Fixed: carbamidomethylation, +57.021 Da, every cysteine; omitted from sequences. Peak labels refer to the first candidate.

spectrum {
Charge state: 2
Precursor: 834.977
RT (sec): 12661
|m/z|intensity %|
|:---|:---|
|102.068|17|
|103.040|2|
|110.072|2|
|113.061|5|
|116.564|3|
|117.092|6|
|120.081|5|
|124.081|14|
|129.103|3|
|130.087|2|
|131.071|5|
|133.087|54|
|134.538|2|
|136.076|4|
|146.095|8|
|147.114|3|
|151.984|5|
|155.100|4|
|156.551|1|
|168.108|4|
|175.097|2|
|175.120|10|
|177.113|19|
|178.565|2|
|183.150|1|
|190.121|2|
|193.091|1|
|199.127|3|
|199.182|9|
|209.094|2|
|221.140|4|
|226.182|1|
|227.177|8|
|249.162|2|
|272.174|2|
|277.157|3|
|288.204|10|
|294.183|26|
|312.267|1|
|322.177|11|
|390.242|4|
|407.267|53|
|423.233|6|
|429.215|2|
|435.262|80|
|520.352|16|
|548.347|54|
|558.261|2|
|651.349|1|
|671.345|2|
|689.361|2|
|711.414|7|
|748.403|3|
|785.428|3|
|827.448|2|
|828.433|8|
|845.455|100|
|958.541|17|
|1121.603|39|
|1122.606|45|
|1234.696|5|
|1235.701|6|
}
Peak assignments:
y1 +R 175.120
y2 +L 288.204
y5 +YAE 651.349
y6 +P 748.403
y7 +P 845.455
y7²⁺ 423.233
y8 +I 958.541
y9 +Y 1121.603
y10 +I 1234.696
b2 +[Gln->pyro-Glu]-QP 209.094
b3 +I 322.177
b4 +L 435.262
b5 +I 548.347
b6 +Y 711.414
y7-H2O 827.448
y7-NH3 828.433
a3 294.183
a4 407.267
a5 520.352
internal-IL-CO 199.182
internal-IL 227.177
internal-IY-CO 249.162
internal-IY 277.157
internal-LIY 390.242
internal-PPYA 429.215
internal-PPYAE 558.261
internal-PPYAEL 671.345
imm Y 136.076
y9 13C 1122.606
y10 13C 1235.701
Putative peptide: [Gln->pyro-Glu]-QPILIYIPPYAELR
Confidence: 99%
Formula: C82H125N17O20
Intensity explained: 74%
Observed mass: 1667.939 Da

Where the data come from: Taxon: Homo sapiens. Sample details: method: Q Exactive, LC-MS/MS. The sample was digested using trypsin. Fragmentation by HCD.